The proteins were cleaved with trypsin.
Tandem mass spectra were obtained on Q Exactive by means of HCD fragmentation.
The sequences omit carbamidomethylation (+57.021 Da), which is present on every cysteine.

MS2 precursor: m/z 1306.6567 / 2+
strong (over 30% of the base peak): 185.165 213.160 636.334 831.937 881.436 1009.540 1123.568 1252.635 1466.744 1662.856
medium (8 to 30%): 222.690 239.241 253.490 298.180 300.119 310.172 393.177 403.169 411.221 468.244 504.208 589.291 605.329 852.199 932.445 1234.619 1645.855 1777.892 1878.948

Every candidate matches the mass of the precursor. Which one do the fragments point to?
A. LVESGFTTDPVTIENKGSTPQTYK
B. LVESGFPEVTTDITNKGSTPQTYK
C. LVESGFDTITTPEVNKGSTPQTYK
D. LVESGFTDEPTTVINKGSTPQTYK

A
Matched b and y ions: 13 for A, 7 for B, 7 for C and 8 for D.

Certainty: 99%
Ion assignments: 185.165: a(2) | 213.160: b(2) | 310.172: y(2) | 393.177: QTY internal | 411.221: y(3) | 468.244: b(5)-H2O | 636.334: y(5) | 831.937: y(15)++ | 881.436: y(8) | 932.445: b(9)-H2O | 1009.540: y(9) | 1123.568: y(10) | 1234.619: y(11)-H2O | 1252.635: y(11) | 1466.744: y(13) | 1645.855: y(15)-NH3 | 1662.856: y(15) | 1777.892: y(16) | 1878.948: y(17)